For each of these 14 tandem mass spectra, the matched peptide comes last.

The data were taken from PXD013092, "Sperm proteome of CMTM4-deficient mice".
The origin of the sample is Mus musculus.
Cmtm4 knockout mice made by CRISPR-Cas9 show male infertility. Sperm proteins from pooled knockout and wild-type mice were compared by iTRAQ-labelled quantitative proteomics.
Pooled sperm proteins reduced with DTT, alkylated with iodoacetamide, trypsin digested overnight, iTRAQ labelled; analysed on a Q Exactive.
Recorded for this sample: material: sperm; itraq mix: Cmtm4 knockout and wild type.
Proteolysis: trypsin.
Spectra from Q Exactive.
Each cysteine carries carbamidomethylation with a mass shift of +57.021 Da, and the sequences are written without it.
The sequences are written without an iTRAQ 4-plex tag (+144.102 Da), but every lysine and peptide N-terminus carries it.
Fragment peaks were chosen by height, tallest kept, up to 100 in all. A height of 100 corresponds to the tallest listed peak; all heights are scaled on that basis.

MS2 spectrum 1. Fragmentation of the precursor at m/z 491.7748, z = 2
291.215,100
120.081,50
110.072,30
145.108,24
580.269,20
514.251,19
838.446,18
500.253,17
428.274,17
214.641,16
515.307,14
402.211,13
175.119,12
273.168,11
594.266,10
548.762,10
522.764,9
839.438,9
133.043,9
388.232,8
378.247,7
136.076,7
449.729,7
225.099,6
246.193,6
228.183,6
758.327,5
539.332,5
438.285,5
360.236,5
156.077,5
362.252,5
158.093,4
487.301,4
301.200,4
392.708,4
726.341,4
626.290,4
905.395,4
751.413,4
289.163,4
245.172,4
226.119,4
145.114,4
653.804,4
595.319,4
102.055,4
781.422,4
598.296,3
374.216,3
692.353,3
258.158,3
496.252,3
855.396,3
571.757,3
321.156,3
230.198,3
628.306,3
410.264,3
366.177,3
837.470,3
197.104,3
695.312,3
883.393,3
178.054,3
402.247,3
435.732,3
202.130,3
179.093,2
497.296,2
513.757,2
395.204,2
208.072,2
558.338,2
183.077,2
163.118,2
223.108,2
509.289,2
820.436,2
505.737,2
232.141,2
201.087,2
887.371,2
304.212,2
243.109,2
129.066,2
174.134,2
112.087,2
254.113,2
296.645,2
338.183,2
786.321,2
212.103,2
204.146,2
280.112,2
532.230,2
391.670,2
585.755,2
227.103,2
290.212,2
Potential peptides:
* GSVVASYR	90%
Protein match: Deaminated glutathione amidase (Nit1, Q8VDK1); Residues: 149-156; Protein's organism: Mus musculus; Neutral mass: 981.535 Da; Order taken from the database: none
Identified fragments:
imm R-NH3: 112.087
imm Y: 136.076
tag ion: 145.108
y1-NH3: 158.093
a1: 174.134
y1: 175.119
b1: 202.130
b2: 289.163
y2-NH3: 321.156
y2: 338.183
a3: 360.236
b3: 388.232
b4: 487.301
y4: 496.252
b5: 558.338
y5: 595.319
y7: 781.422

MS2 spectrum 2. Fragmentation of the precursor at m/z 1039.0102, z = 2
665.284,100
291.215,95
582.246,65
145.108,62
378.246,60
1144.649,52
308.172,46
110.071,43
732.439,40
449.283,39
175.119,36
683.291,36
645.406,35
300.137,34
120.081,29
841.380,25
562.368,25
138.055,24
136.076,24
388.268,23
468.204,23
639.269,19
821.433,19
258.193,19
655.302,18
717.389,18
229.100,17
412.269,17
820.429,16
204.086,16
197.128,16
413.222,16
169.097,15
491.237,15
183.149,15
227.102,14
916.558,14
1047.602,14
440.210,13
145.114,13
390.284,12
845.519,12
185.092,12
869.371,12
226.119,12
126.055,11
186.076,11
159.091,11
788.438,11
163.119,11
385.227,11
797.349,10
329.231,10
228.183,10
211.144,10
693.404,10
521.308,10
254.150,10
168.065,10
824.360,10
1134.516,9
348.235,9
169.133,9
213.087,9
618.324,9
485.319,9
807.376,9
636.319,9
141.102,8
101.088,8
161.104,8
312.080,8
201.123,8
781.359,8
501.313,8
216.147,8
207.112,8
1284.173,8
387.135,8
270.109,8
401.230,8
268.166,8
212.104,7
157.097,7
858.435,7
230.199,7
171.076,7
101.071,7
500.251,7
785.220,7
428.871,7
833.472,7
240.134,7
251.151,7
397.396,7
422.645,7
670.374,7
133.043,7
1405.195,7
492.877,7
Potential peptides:
* YCNTWPM(+15.99)AISMLASK	98%
Protein match: Sorbitol dehydrogenase (Sord, Q64442); Residues: 300-314; Protein's organism: Mus musculus; Neutral mass: 2076.006 Da; Order taken from the database: P6-S10
Identified fragments:
imm C(cam): 133.043
imm Y: 136.076
tag ion: 145.108
imm W: 159.091
y1: 291.215
b1: 308.172
y2: 378.246
a2: 440.210
y3: 449.283
b2: 468.204
y4: 562.368
b3: 582.246
a4: 655.302
b4-H2O: 665.284
b4: 683.291
y5: 693.404
a5: 841.380
b5: 869.371
y9-CH4SO: 1047.602
y10-CH4SO: 1144.649

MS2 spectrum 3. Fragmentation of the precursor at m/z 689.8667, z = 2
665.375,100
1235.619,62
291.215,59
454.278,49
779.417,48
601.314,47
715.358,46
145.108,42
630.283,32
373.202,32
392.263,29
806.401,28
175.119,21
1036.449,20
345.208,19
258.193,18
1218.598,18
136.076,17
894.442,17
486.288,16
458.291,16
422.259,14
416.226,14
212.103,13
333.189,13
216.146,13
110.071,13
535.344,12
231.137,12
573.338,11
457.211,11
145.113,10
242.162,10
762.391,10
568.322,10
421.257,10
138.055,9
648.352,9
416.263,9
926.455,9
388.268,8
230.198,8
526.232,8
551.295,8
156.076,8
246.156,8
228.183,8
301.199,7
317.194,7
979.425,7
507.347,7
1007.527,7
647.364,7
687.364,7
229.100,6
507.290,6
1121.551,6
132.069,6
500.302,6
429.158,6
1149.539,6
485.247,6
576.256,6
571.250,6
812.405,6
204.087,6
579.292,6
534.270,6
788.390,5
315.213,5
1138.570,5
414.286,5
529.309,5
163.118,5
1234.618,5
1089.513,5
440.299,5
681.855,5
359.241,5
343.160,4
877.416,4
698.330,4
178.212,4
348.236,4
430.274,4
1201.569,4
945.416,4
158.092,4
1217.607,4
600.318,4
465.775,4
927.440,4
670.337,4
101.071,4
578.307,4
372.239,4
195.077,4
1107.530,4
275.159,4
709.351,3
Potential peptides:
* ILSDPSDDTK	90%
Neutral mass: 1377.719 Da; Order taken from the database: L2-D4, S6-D7
Identified fragments:
tag ion: 145.108
a1: 230.198
b1: 258.193
y1: 291.215
y2: 392.263
b3-H2O: 440.299
y3: 507.290
b4: 573.338
y5: 709.351
y6-H2O: 788.390
y6: 806.401
y9: 1121.551

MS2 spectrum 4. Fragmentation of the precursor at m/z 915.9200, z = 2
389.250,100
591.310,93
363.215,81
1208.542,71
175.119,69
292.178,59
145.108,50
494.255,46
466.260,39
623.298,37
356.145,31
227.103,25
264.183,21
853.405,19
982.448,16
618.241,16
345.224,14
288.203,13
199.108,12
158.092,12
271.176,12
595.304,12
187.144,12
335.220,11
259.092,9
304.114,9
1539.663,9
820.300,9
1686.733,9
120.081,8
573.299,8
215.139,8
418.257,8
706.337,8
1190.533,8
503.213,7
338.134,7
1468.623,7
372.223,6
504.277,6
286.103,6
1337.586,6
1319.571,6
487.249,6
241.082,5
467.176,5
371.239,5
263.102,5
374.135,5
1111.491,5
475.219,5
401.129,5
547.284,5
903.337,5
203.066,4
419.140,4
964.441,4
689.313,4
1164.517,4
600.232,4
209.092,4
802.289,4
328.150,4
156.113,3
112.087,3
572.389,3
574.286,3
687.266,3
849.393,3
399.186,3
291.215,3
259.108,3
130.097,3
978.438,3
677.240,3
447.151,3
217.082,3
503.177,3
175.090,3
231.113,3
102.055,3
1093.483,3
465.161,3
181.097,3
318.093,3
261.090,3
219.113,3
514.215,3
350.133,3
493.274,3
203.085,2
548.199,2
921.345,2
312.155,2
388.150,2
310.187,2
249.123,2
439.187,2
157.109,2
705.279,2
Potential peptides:
* FAMEPEEFDSDTLR	99%
Protein match: Protein disulfide-isomerase A4 (Pdia4, P08003); Residues: 479-492; Protein's organism: Mus musculus; Neutral mass: 1829.825 Da; Order taken from the database: none
Identified fragments:
imm E: 102.055
imm R-NH3: 112.087
imm F: 120.081
tag ion: 145.108
y1-H2O: 157.109
y1-NH3: 158.092
int. AM-CO: 175.090
y1: 175.119
int. TL-CO: 187.144
int. EP-CO: 199.108
int. DS: 203.066
int. AM: 203.085
int. EP-H2O: 209.092
int. TL: 215.139
int. DT: 217.082
int. EP: 227.103
int. EE-H2O: 241.082
int. EE: 259.092
int. ME: 261.090
int. FD: 263.102
a1: 264.183
y2-NH3: 271.176
int. SDT-H2O: 286.103
y2: 288.203
b1: 292.178
int. SDT: 304.114
int. DSD: 318.093
a2: 335.220
int. EPE-H2O: 338.134
int. FDS: 350.133
int. EPE: 356.145
b2: 363.215
y3-H2O: 371.239
y3-NH3: 372.223
y3: 389.250
int. DSDT: 419.140
int. FDSD: 465.161
a3: 466.260
y4-NH3: 487.249
b3: 494.255
int. PEEF: 503.213
y4: 504.277
y5-H2O: 573.299
y5-NH3: 574.286
y5: 591.310
a4: 595.304
int. PEEFD: 618.241
b4: 623.298
y6-NH3: 689.313
y6: 706.337
b6: 849.393
y7: 853.405
y8-H2O: 964.441
b7: 978.438
y8: 982.448
y9-H2O: 1093.483
y9: 1111.491
y10-H2O: 1190.533
y10: 1208.542
y11-H2O: 1319.571
y11: 1337.586
y12: 1468.623
y13: 1539.663

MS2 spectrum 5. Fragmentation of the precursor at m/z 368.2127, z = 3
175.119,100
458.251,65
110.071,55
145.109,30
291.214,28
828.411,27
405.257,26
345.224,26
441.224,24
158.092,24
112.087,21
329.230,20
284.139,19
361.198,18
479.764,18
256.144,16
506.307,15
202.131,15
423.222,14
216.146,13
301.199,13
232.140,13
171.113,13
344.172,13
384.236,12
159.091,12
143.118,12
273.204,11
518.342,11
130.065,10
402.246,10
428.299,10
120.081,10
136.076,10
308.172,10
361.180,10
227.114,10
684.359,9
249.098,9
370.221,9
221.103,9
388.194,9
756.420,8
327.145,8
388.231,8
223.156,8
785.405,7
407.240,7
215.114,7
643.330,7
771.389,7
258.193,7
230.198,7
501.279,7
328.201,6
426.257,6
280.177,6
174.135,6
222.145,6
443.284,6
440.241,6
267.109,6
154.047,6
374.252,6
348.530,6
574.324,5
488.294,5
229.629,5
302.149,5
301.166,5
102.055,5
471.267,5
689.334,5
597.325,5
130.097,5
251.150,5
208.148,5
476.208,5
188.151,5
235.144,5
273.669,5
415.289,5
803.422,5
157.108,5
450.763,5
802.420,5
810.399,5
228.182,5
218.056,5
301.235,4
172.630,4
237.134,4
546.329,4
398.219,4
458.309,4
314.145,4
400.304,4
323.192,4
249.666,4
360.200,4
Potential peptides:
* LGSSRPWR	95%
Protein match: Angiotensin-converting enzyme-like protein Ace3 (Ace3, D0G895); Residues: 562-569; Protein's organism: Mus musculus; Neutral mass: 1101.616 Da; Order taken from the database: G2-S3, S4-R5
Identified fragments:
imm R-NH3: 112.087
tag ion: 145.109
y1-H2O: 157.108
y1-NH3: 158.092
imm W: 159.091
y1: 175.119
y3^2: 229.629
a1: 230.198
b1: 258.193
b5^2: 323.192
y2-NH3: 344.172
y2: 361.198
a3: 374.252
b3-H2O: 384.236
int. GSSR: 388.194
b3: 402.246
y7^2: 423.222
y3-H2O: 440.241
y3-NH3: 441.224
y3: 458.251
b4-H2O: 471.267
y4-NH3: 597.325
y5-NH3: 684.359
y6-NH3: 771.389
y7-NH3: 828.411

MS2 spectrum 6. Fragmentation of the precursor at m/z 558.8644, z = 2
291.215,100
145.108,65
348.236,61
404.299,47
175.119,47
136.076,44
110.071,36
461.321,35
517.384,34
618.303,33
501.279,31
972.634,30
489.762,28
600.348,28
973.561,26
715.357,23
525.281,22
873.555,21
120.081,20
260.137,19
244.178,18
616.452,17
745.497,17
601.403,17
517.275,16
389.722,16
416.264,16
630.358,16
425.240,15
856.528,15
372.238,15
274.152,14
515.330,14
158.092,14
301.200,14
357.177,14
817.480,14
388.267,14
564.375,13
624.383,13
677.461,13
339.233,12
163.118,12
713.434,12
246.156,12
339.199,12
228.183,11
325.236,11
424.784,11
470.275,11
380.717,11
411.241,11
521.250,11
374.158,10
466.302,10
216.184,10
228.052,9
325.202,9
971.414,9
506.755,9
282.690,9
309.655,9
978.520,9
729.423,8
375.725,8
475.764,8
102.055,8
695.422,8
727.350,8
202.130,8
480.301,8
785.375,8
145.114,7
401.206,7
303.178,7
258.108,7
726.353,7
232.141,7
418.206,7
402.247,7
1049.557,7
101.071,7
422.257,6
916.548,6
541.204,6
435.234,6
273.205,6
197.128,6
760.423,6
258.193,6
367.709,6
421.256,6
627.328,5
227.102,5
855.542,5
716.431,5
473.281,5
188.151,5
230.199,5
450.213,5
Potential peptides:
* VQEVLLK	99%
Protein match: Hypoxia up-regulated protein 1 (Hyou1, Q9JKR6); Residues: 392-398; Protein's organism: Mus musculus; Neutral mass: 1115.714 Da; Order taken from the database: none
Identified fragments:
imm Q: 101.071
imm E: 102.055
tag ion: 145.108
a1: 216.184
b1: 244.178
y1-H2O: 273.205
y1: 291.215
int. QEV: 357.177
b2: 372.238
y2: 404.299
a3: 473.281
b3: 501.279
y3: 517.384
b4: 600.348
y4: 616.452
b5-H2O: 695.422
b5: 713.434
y5: 745.497
y6-H2O: 855.542
y6-NH3: 856.528
y6: 873.555

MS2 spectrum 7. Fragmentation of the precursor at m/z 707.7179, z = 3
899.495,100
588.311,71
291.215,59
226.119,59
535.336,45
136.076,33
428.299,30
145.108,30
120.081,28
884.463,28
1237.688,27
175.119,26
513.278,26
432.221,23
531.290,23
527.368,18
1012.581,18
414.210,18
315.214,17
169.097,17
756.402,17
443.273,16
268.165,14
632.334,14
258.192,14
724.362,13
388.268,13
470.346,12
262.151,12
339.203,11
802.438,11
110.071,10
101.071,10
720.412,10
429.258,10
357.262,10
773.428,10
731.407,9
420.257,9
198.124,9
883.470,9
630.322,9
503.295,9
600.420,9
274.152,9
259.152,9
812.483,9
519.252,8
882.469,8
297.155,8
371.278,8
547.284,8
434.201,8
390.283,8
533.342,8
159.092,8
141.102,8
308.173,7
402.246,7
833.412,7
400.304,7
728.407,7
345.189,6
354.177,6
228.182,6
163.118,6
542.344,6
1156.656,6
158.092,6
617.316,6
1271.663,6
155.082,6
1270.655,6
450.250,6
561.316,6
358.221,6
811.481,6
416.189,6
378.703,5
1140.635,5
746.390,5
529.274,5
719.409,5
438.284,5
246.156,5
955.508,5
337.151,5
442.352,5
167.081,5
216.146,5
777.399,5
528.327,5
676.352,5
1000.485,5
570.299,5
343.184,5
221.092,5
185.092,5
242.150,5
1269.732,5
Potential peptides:
* EASVGPAQPQLPAVLQESR	99%
Protein match: 2-oxoglutarate dehydrogenase-like, mitochondrial (Ogdhl, E9Q7L0); Residues: 80-98; Protein's organism: Mus musculus; Neutral mass: 2120.132 Da; Order taken from the database: P6-A7, Q16-E17
Identified fragments:
imm Q: 101.071
tag ion: 145.108
y1-NH3: 158.092
y1: 175.119
int. GPA: 226.119
a1: 246.156
y2: 262.151
int. PAV: 268.165
b1: 274.152
int. PAQ: 297.155
int. PQL: 339.203
b2: 345.189
int. QPQ: 354.177
b3-H2O: 414.210
b3: 432.221
y8^2: 450.250
a4: 503.295
b4-H2O: 513.278
y4: 519.252
b4: 531.290
b5-H2O: 570.299
b5: 588.311
y5: 632.334
a7: 728.407
y6: 731.407
b7: 756.402
y7: 802.438
y8-NH3: 882.469
y8-NH3 M+1: 883.470
b8: 884.463
y8: 899.495
y9: 1012.581
y10: 1140.635
y11: 1237.688

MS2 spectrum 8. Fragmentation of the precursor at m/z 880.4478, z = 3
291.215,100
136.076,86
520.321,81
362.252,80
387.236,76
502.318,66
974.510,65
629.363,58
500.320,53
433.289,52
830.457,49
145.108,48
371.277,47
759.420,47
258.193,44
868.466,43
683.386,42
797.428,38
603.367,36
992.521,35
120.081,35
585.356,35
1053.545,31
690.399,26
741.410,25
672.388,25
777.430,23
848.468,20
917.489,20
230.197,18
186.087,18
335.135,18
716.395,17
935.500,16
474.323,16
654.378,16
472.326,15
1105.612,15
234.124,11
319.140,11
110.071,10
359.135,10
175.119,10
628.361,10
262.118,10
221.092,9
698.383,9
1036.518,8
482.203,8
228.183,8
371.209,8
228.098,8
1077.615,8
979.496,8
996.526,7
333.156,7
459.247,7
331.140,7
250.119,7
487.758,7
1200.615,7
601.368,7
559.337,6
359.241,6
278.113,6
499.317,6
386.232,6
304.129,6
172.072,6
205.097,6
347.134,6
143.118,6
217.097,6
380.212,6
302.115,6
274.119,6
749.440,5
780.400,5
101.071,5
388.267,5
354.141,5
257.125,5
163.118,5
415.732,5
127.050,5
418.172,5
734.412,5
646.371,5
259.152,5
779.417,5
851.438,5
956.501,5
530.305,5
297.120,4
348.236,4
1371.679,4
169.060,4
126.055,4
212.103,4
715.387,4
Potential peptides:
* ILMTSSASGIYGNFGQANYSAAK	99%
Protein match: Peroxisomal multifunctional enzyme type 2 (Hsd17b4, P51660); Residues: 146-168; Protein's organism: Mus musculus; Neutral mass: 2638.322 Da; Order taken from the database: G12-N13
Identified fragments:
imm Q: 101.071
imm F: 120.081
imm Y: 136.076
tag ion: 145.108
int. GN: 172.072
int. GQ: 186.087
int. FG: 205.097
int. YG: 221.092
a1: 230.197
int. NF-CO: 234.124
int. NY-CO: 250.119
int. GQA: 257.125
b1: 258.193
int. NF: 262.118
int. NY: 278.113
y1: 291.215
int. GNF: 319.140
int. FGQ: 333.156
int. YGN: 335.135
y2: 362.252
b2: 371.277
y3: 433.289
a3: 474.323
int. YGNF: 482.203
b3: 502.318
y4: 520.321
b4-H2O: 585.356
b4: 603.367
b5-H2O: 672.388
y5: 683.386
b5: 690.399
a6: 749.440
b6-H2O: 759.420
b6: 777.430
y6-H2O: 779.417
y6-NH3: 780.400
y6: 797.428
b7-H2O: 830.457
b7: 848.468
y7-NH3: 851.438
y7: 868.466
b8-H2O: 917.489
b8: 935.500
b9-H2O: 974.510
y8-NH3: 979.496
b9: 992.521
y8: 996.526
y9-NH3: 1036.518
y9: 1053.545
a10: 1077.615
b10: 1105.612
y10: 1200.615
y12: 1371.679

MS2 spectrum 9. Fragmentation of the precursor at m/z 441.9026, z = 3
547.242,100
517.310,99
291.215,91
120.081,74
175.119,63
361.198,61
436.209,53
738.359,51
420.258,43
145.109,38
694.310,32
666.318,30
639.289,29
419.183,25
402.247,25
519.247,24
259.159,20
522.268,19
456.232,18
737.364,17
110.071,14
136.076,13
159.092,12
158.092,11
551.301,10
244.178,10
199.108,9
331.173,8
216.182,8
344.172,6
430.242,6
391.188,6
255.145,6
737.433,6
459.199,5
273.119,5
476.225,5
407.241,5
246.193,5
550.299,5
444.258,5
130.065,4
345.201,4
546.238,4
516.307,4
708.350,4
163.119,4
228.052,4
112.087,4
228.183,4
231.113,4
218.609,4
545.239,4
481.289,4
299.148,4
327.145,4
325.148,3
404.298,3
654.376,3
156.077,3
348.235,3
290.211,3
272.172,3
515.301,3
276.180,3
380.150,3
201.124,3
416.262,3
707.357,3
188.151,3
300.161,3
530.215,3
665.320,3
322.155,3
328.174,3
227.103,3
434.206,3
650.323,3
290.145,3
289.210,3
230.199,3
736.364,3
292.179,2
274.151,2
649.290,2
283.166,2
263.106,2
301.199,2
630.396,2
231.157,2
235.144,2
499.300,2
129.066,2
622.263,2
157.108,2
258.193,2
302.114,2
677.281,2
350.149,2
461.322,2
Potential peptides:
* NCQFLPEK	99%
Protein match: Disintegrin and metalloproteinase domain-containing protein 32 (Adam32, Q8K410); Residues: 444-451; Protein's organism: Mus musculus; Neutral mass: 1322.686 Da; Order taken from the database: N1-C2
Identified fragments:
imm F: 120.081
tag ion: 145.109
int. PE-CO: 199.108
int. PE: 227.103
a1: 231.157
y3^2: 259.159
y1: 291.215
a2: 391.188
y2-H2O: 402.247
b2: 419.183
y2: 420.258
y6-H2O^2: 444.258
y3-H2O: 499.300
y3: 517.310
a3: 519.247
b3-NH3: 530.215
b3: 547.242
y4: 630.396
a4: 666.318
b4-NH3: 677.281
b4: 694.310

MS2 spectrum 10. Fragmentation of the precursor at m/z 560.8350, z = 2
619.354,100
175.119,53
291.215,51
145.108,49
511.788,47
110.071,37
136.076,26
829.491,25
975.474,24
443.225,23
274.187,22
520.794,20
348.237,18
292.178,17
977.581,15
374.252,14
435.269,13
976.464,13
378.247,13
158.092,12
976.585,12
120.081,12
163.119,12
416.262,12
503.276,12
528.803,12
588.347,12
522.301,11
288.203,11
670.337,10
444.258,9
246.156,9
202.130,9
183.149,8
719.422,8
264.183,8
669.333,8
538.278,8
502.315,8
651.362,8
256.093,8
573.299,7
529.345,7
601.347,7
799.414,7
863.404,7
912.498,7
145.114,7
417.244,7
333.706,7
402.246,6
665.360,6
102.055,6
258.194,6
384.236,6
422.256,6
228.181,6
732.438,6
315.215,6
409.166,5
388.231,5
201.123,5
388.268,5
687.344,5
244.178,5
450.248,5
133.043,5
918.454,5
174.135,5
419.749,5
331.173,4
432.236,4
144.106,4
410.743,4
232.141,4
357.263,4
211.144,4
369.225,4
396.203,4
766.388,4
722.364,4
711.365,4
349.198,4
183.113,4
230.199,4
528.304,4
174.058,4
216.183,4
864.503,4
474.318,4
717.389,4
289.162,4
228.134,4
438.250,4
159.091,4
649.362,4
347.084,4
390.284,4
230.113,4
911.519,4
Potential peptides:
* FPIPSSGK	99%
Protein match: Predicted gene, 61592 (Gm61592, A0ABA7IW14); Residues: 573-580; Protein's organism: Mus musculus; Neutral mass: 1119.655 Da; Order taken from the database: none
Identified fragments:
imm F: 120.081
tag ion: 145.108
a1: 264.183
y1-NH3: 274.187
y1: 291.215
b1: 292.178
y2: 348.237
y3: 435.269
a3: 474.318
b3: 502.315
y4: 522.301
y5-H2O: 601.347
y5: 619.354
y6: 732.438
y7: 829.491

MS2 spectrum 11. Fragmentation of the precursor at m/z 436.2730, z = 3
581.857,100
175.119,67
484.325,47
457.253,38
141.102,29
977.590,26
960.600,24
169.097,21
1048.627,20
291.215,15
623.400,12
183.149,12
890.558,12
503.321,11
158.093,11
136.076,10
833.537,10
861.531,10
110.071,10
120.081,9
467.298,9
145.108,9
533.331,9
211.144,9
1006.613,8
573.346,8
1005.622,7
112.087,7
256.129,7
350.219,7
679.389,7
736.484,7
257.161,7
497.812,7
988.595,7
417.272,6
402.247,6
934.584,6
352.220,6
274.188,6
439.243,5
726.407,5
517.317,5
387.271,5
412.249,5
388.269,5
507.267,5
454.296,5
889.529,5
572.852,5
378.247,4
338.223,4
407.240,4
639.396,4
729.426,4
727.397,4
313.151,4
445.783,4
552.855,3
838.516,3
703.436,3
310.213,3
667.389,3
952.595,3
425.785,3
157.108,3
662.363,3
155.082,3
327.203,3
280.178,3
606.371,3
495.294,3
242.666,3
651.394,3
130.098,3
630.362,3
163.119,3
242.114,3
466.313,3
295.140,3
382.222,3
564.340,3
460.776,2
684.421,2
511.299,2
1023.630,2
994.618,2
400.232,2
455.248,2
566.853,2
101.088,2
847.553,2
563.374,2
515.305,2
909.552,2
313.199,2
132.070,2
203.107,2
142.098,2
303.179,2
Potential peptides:
* PASGPIRPIVR	90%
Neutral mass: 1305.797 Da; Order taken from the database: P5-I6
Identified fragments:
imm R-NH3: 112.087
tag ion: 145.108
int. GP: 155.082
y1-H2O: 157.108
y1-NH3: 158.093
y1: 175.119
int. PI-CO: 183.149
int. PI: 211.144
int. SGP: 242.114
y4^2: 242.666
y2-NH3: 257.161
y2: 274.188
int. PIV: 310.213
int. ASGP: 313.151
b2: 313.199
b3-H2O: 382.222
y3: 387.271
b3: 400.232
b7^2: 412.249
y7-NH3^2: 417.272
y7^2: 425.785
b4-H2O: 439.243
y8-NH3^2: 445.783
y8^2: 454.296
b4: 457.253
b8^2: 460.776
y4-H2O: 466.313
y4-NH3: 467.298
y4: 484.325
y9^2: 497.812
b9^2: 517.317
y10^2: 533.331
b10^2: 566.853
y5-NH3: 623.400
a6: 639.396
b6: 667.389
y6-NH3: 736.484
y7-NH3: 833.537
y8-NH3: 890.558
y9-NH3: 977.590
y9: 994.618
y10-NH3: 1048.627

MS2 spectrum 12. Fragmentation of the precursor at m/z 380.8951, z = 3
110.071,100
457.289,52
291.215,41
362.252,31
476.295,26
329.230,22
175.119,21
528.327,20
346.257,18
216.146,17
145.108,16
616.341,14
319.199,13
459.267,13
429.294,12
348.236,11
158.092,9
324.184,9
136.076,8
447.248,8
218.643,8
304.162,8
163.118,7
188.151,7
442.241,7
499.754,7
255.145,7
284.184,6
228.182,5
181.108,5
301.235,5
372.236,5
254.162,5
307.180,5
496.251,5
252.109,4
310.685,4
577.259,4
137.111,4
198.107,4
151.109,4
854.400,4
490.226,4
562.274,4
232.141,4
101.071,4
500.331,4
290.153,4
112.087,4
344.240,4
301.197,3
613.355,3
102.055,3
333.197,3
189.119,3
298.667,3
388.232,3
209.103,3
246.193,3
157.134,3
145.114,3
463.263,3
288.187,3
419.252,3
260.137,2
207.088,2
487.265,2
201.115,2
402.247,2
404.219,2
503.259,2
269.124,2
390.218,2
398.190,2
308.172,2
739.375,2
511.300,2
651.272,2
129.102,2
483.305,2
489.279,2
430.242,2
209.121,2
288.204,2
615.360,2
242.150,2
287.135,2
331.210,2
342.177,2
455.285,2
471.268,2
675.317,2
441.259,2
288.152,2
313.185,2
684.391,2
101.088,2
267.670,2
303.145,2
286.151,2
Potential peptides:
* ALQAHNAK	99%
Protein match: Dynein regulatory complex protein 1 (Drc1, Q3USS3); Residues: 247-254; Protein's organism: Mus musculus; Neutral mass: 1139.663 Da; Order taken from the database: none
Identified fragments:
imm Q: 101.071
imm H: 110.071
tag ion: 145.108
int. AH-CO: 181.108
a1: 188.151
int. AH: 209.103
b1: 216.146
int. LQ: 242.150
int. HN: 252.109
y1: 291.215
y4-NH3^2: 298.667
a2: 301.235
y4^2: 307.180
int. LQA: 313.185
b2: 329.230
b5^2: 333.197
y2-H2O: 344.240
y2: 362.252
b6^2: 390.218
a3: 429.294
b3: 457.289
y3-NH3: 459.267
y3: 476.295
a4: 500.331
b4-NH3: 511.300
b4: 528.327
y4: 613.355
y5: 684.391

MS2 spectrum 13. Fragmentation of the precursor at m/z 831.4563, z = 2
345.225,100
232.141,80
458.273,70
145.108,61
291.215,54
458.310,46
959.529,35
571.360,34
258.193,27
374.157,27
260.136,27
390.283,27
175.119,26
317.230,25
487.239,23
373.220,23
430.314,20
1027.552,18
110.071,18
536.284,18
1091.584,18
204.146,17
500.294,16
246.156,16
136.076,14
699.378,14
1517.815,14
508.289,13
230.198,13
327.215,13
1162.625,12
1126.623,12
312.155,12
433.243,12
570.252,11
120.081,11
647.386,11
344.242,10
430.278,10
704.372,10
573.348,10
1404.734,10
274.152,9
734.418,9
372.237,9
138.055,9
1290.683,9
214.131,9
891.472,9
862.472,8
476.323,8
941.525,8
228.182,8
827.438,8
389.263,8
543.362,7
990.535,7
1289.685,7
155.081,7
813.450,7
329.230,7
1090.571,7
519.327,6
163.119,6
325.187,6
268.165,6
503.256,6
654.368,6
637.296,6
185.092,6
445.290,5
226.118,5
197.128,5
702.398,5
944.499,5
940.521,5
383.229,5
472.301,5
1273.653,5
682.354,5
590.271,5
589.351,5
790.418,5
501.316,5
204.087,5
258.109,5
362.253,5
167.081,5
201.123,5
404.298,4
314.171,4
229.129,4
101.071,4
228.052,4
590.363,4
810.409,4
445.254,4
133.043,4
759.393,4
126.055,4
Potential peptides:
* DLYVSIQPVQEAR	99%
Protein match: RNA 3'-terminal phosphate cyclase (RtcA, Q9D7H3); Residues: 224-236; Protein's organism: Mus musculus; Neutral mass: 1660.898 Da; Order taken from the database: P8-V9, Q10-E11
Identified fragments:
imm Q: 101.071
imm Y: 136.076
tag ion: 145.108
y1: 175.119
y2-NH3: 229.129
a1: 232.141
y2: 246.156
b1: 260.136
int. QPV: 325.187
a2: 345.225
b2: 373.220
y4: 503.256
a3: 508.289
b3: 536.284
y6-NH3: 682.354
y6: 699.378
b5-H2O: 704.372
y7-NH3: 810.409
y7: 827.438
y8: 940.521
y9: 1027.552
y10: 1126.623
y11: 1289.685
y11 M+1: 1290.683

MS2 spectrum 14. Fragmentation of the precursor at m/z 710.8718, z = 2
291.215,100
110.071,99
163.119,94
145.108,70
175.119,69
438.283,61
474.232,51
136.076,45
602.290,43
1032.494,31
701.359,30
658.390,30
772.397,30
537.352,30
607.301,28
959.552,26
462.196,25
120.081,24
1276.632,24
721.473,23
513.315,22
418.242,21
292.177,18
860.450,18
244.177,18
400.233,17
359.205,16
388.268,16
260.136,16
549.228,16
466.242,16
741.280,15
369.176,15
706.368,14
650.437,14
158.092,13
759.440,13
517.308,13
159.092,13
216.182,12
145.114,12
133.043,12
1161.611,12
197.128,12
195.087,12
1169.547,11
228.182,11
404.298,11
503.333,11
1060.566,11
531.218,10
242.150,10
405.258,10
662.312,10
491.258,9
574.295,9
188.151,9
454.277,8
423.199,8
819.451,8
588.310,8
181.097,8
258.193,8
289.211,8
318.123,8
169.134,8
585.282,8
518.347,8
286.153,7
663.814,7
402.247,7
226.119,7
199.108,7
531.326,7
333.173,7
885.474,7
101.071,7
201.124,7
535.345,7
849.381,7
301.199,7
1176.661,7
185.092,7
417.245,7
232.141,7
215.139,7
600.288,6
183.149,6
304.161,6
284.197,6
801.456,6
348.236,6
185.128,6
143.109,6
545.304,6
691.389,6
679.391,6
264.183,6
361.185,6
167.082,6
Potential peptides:
* DSDSILETLQR	90%
Protein match: NADH dehydrogenase [ubiquinone] flavoprotein 2, mitochondrial (Ndufv2, Q9D6J6); Residues: 143-153; Protein's organism: Mus musculus; Neutral mass: 1419.729 Da; Order taken from the database: S2-D3, L6-E7, T8-Q10
Identified fragments:
imm Q: 101.071
tag ion: 145.108
y1-NH3: 158.092
y1: 175.119
a1: 232.141
b1: 260.136
y2-NH3: 286.153
b3: 462.196
y4: 517.308
b4-H2O: 531.218
b4: 549.228
b5: 662.312
y6: 759.440
y8: 959.552
y10: 1161.611